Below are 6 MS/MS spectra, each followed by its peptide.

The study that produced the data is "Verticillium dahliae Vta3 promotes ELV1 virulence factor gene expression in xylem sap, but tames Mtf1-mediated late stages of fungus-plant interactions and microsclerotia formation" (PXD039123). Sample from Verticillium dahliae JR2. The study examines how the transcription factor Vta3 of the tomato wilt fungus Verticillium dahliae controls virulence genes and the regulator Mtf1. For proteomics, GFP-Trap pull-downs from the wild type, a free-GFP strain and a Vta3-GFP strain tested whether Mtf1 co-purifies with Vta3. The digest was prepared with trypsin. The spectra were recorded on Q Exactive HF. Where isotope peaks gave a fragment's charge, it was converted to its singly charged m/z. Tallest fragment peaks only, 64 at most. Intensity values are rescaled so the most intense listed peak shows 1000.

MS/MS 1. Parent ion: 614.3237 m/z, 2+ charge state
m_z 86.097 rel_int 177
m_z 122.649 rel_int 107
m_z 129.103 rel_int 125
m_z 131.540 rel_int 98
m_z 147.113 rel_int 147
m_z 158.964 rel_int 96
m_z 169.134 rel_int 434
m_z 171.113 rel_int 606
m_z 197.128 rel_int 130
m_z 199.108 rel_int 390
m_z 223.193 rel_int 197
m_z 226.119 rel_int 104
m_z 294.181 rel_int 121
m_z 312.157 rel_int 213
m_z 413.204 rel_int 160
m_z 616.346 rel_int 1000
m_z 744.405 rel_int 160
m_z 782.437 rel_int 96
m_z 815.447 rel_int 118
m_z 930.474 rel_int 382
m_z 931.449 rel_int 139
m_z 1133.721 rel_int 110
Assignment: TPVDAGAPPQFK (99%)
Error: +2.7 ppm | Share of listed intensity explained: 80% | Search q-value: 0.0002 | Taxon: Verticillium dahliae | Order taken from the database: T1-P2, G6-A7, P8-Q10
Peak assignments: 616.35: y5+; 171.11: a2+; 169.13: PV-CO internal; 199.11: b2+; 930.47: y9+; 312.16: PVD internal; 744.41: y7+; 413.20: b4+; 147.11: y1+; 197.13: PV internal; 129.10: y1-H2O+; 294.18: y2+; 815.45: y8+; 226.12: PQ internal

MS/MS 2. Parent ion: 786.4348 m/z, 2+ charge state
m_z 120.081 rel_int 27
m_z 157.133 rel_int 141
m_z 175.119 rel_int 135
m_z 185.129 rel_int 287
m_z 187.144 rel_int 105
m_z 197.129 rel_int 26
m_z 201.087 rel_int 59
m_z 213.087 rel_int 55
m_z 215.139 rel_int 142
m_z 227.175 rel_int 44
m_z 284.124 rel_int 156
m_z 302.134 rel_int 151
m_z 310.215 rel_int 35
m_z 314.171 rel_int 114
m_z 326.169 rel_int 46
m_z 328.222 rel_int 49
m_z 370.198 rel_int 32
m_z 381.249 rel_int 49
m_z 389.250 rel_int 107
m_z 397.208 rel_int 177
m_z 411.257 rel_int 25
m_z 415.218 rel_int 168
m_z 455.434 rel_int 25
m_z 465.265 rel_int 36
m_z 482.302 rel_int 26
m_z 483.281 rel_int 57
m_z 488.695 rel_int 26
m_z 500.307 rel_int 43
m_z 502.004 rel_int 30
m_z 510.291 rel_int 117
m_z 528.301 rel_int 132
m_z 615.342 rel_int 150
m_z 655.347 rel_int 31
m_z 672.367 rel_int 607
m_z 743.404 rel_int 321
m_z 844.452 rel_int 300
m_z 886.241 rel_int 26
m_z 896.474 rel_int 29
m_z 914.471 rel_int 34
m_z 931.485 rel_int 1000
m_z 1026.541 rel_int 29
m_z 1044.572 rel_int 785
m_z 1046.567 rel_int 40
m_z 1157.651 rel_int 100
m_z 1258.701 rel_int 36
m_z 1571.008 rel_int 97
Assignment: LAETLLSTAGPETLR (99%)
Error: -1.0 ppm | Share of listed intensity explained: 88% | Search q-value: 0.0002 | Order taken from the database: L1-A2, P11-E12, T13-L14
Peak assignments: 931.49: y9+; 1044.57: y10+; 672.37: y6+; 743.40: y7+; 844.45: y8+; 185.13: b2+; 397.21: b4-H2O+; 415.22: b4+; 284.12: GPE internal; 302.13: AET internal; 615.34: y5+; 215.14: TL internal; 157.13: a2+; 175.12: y1+; 528.30: b5+; 510.29: b5-H2O+; 314.17: b3+; 389.25: y3+; 187.14: TL-CO internal; 1157.65: y11+; 201.09: AE internal; 328.22: TLL internal; 227.18: LL internal; 500.31: a5+; 1258.70: y12+; 655.35: y6-NH3+; 197.13: TL-H2O internal

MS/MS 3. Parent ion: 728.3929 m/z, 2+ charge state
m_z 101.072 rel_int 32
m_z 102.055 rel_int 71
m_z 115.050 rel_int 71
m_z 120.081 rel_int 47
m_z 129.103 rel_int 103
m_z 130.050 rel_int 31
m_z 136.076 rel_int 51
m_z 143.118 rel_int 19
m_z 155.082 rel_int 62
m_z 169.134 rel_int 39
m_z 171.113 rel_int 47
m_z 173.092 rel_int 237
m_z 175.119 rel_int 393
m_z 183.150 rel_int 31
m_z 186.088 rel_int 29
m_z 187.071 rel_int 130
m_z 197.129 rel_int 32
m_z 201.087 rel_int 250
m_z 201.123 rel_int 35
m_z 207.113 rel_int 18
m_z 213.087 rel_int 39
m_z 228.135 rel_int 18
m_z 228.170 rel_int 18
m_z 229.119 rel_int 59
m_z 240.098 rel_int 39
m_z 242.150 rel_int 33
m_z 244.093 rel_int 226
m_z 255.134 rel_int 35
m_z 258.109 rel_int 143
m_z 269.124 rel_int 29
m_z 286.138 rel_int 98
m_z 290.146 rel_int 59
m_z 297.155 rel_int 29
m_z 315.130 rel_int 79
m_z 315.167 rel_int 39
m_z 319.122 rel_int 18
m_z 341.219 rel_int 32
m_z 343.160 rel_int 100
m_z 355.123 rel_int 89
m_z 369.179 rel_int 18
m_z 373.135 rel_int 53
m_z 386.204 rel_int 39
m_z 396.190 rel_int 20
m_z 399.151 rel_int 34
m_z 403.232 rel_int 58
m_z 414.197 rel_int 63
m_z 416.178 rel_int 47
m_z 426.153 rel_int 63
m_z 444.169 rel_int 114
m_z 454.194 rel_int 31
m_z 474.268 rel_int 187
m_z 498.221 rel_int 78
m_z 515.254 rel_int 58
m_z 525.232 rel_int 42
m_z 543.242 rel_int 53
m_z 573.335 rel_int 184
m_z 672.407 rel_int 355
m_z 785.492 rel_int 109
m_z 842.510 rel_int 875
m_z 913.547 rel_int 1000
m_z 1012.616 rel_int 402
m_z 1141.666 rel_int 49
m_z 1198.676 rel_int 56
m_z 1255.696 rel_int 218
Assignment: AEGGEVAGIVVALDR (99%)
Error: -1.1 ppm | Share of listed intensity explained: 84% | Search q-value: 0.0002 | Taxon: Verticillium dahliae | Order taken from the database: A1-E2
Peak assignments: 913.55: y9+; 842.51: y8+; 1012.62: y10+; 175.12: y1+; 672.41: y6+; 201.09: b2+; 173.09: a2+; 244.09: EGG internal; 1255.70: y13+; 474.27: y4+; 573.34: y5+; 258.11: b3+; 187.07: EG internal; 444.17: b5+; 785.49: y7+; 343.16: GGEV internal; 286.14: GEV internal; 315.13: b4+; 102.06: immonium E; 115.05: GG internal; 229.12: EV internal; 290.15: y2+; 403.23: y3+; 1198.68: y12+; 543.24: b6+; 373.14: EGGE internal; 1141.67: y11+; 416.18: a5+; 171.11: VA internal; 525.23: b6-H2O+; 386.20: y3-NH3+; 240.10: b3-H2O+; 201.12: EV-CO internal; 242.15: AGI internal; 341.22: VAGI internal; 143.12: VA-CO internal; 228.14: VAG internal

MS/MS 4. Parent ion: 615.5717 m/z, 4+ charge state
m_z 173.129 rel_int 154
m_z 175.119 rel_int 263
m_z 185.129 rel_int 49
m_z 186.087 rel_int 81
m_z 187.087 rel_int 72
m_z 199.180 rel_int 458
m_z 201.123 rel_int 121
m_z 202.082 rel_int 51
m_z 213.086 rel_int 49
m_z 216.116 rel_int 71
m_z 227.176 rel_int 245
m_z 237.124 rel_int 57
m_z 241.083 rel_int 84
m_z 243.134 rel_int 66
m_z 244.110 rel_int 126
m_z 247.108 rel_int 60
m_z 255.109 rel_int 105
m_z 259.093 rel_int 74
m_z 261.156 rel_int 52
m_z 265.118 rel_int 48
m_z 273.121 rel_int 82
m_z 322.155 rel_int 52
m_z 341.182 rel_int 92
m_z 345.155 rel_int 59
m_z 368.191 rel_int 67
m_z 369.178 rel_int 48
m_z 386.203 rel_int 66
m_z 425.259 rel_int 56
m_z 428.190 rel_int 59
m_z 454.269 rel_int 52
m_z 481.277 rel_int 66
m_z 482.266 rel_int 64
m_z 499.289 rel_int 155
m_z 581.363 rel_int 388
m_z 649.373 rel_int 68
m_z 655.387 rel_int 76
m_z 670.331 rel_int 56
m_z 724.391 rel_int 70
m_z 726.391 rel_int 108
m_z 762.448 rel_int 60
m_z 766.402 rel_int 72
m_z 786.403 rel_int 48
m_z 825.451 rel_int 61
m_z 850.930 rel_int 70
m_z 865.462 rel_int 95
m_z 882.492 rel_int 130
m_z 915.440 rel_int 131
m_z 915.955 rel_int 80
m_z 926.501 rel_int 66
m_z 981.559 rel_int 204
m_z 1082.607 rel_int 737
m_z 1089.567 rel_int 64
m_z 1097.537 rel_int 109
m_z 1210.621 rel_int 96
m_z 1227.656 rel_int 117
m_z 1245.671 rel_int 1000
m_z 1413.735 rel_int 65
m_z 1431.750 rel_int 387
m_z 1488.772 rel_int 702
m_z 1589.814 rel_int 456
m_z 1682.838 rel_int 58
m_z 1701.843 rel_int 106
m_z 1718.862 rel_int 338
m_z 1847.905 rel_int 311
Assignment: LLANSLEETGWYTVVSDIHRR (99%)
Error: -1.1 ppm | Share of listed intensity explained: 82% | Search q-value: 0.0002 | Order taken from the database: A3-S5, V15-D17, I18-R20
Peak assignments: 1245.67: y10+; 1082.61: y9+; 1488.77: y12+; 199.18: a2+; 1589.81: y13+; 581.36: y4+; 1431.75: y11+; 1718.86: y14+; 1847.91: y15+; 175.12: y1+; 227.18: b2+; 981.56: y8+; 499.29: b5+; 173.13: SL-CO internal; 882.49: y7+; 244.11: GW internal; 201.12: SL internal; 1227.66: y10-H2O+; 1701.84: y14-NH3+; 255.11: ANS-H2O internal; 865.46: y7-NH3+; 241.08: EE-H2O internal; 273.12: ANS internal; 186.09: AN internal; 259.09: EE internal; 766.40: y6-NH3+; 850.93: y14-H2O++; 724.39: b7-NH3+; 386.20: LANS internal; 481.28: b5-H2O+; 243.13: LE internal; 1413.74: y11-H2O+; 482.27: b5-NH3+; 247.11: YT-H2O internal; 345.16: TGW internal; 237.12: YT-CO internal; 202.08: NS internal; 185.13: LA internal; 786.40: y13-H2O++; 265.12: YT internal

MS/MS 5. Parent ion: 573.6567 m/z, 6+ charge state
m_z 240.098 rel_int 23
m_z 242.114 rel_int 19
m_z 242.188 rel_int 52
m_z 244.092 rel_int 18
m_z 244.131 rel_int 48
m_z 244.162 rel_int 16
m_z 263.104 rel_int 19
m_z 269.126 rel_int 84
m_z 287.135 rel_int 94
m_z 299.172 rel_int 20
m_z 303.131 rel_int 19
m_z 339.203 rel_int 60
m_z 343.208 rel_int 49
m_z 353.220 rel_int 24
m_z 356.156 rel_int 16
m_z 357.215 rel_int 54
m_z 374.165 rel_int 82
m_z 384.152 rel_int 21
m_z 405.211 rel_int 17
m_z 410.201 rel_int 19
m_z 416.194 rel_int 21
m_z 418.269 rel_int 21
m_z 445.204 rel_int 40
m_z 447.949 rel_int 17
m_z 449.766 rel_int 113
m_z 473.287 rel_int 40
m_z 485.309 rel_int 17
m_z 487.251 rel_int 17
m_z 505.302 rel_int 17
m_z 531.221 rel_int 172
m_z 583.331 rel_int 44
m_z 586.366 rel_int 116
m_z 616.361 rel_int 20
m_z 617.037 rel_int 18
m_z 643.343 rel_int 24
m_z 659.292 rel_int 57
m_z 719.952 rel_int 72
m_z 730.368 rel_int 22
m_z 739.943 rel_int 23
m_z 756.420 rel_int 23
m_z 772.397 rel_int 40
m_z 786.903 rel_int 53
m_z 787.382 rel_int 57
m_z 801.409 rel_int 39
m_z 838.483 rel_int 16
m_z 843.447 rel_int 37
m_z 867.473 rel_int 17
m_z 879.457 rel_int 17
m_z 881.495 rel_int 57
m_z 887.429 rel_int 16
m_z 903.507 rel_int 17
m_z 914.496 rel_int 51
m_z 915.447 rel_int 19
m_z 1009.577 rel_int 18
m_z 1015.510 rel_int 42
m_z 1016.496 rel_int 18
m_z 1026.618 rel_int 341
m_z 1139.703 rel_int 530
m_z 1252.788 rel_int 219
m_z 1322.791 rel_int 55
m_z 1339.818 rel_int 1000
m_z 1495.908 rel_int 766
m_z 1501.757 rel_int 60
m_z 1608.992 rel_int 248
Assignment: ASTNALKDLKPGNFDQQLGVSIIKNAITRPAR (90%)
Error: +0.4 ppm | Share of listed intensity explained: 83% | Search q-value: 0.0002 | Order taken from the database: A1-N4, L6-D8, K10-D15, N25-R29, P30-R32
Peak assignments: 1339.82: y12+; 1495.91: y14+; 1139.70: y10+; 1026.62: y9+; 1608.99: y15+; 1252.79: y11+; 531.22: PGNFD internal; 449.77: y8++; 287.14: TNA internal; 269.13: PGN internal; 374.17: b4+; 719.95: y13++; 881.50: y8-NH3+; 1322.79: y12-NH3+; 357.22: LKD internal; 786.90: b15++; 242.19: LK internal; 914.50: b9+; 343.21: y3+; 244.13: KD internal; 583.33: y5-NH3+; 445.20: b5+; 801.41: b8+; 739.94: y14-NH3++; 416.19: PGNF internal; 418.27: y11+++; 299.17: NAL internal; 263.10: FD internal; 303.13: STN internal; 242.11: b3-H2O+; 244.09: DQ internal; 505.30: y9-NH3++; 485.31: KDLK internal; 356.16: b4-H2O+

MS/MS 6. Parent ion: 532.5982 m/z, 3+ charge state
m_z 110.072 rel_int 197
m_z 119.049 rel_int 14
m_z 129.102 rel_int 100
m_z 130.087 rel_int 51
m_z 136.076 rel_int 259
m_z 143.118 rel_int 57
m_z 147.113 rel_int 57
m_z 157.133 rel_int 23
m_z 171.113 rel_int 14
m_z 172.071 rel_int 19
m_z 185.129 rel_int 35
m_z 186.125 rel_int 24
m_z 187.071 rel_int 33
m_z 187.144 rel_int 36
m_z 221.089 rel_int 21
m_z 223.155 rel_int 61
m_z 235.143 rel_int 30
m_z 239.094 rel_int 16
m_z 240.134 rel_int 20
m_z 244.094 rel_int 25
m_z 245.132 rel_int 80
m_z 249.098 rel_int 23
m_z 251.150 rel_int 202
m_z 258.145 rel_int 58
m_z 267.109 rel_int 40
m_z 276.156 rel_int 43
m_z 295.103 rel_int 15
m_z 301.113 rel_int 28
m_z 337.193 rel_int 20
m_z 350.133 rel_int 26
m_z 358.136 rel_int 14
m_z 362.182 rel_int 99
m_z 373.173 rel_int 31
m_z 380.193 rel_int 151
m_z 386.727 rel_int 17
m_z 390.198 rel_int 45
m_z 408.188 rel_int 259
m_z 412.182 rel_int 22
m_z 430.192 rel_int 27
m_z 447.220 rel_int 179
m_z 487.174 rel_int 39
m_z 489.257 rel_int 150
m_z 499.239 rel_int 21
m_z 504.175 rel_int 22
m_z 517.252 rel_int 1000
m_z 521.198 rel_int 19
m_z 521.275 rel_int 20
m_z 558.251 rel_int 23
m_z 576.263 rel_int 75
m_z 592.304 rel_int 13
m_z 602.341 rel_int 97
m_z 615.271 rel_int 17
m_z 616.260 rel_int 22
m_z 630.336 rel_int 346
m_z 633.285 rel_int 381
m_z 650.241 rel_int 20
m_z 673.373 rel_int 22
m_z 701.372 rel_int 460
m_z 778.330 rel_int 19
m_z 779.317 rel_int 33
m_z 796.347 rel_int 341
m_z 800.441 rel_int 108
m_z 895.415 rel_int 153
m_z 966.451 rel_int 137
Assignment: HLEHIAVYGEGNEK (99%)
Error: -0.8 ppm | Share of listed intensity explained: 88% | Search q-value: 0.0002 | Order taken from the database: H1-L2
Peak assignments: 517.25: b4+; 701.37: b6+; 633.29: y6+; 630.34: b5+; 796.35: y7+; 136.08: immonium Y; 251.15: b2+; 110.07: immonium H; 447.22: y4+; 895.42: y8+; 380.19: b3+; 489.26: a4+; 966.45: y9+; 800.44: b7+; 129.10: y1-H2O+; 362.18: b3-H2O+; 602.34: a5+; 576.26: y5+; 223.16: a2+; 258.15: y2-H2O+; 143.12: AV-CO internal; 147.11: y1+; 130.09: y1-NH3+; 390.20: y3+; 276.16: y2+; 267.11: EH internal; 185.13: IA internal; 779.32: y7-NH3+; 187.07: GE internal; 373.17: y3-NH3+; 301.11: EGN internal; 430.19: y4-NH3+; 350.13: YGE internal; 244.09: NE internal; 558.25: y5-H2O+; 157.13: IA-CO internal; 249.10: EH-H2O internal; 673.37: a6+; 616.26: y6-NH3+; 499.24: b4-H2O+; 172.07: GN internal; 778.33: y7-H2O+; 615.27: y6-H2O+; 358.14: GEGN internal; 171.11: AV internal